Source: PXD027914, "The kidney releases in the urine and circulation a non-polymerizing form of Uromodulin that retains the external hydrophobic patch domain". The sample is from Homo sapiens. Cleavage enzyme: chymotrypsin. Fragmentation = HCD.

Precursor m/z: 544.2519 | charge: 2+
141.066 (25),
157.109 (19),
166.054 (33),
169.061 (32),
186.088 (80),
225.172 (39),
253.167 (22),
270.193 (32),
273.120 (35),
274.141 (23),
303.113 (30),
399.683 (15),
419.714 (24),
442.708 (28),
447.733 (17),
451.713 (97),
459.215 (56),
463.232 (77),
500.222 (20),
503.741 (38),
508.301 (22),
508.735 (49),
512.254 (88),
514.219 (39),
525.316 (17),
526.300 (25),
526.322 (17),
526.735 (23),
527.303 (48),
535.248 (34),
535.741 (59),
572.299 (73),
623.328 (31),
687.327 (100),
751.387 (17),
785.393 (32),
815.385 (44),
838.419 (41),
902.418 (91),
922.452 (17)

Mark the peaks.
y1 at 166.054, y2 at 303.113, y3 at 459.215, y4 at 572.299, y5 at 687.327, y6 at 815.385, y7 at 902.418, y7++ at 451.713, y8++ at 508.735, b2 at 186.088, b3 at 273.120, b7 at 785.393, b8 at 922.452, y4-CH4SO at 508.301, y5-CH4SO at 623.328, y6-CH4SO at 751.387, y6-NH3++ at 399.683, y7-CH4SO at 838.419, y7-CH4SO++ at 419.714, y7-H2O++ at 442.708, y8-NH3++ at 500.222, b2-NH3 at 169.061, parent-CH4SO++ at 512.254, parent-H2O++ at 535.248, parent-NH3++ at 535.741, IR internal at 270.193

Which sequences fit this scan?
ANSQDIRHM[+15.9949] (99%)

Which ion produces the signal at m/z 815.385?
m/z 815.385: y6, the last 6 residues (QDIRHM), charge 1+.

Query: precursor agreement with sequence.
Calculated m/z 544.2511 implies an error of +1.5 ppm.

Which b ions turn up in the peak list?
b2, b3, b7 and b8.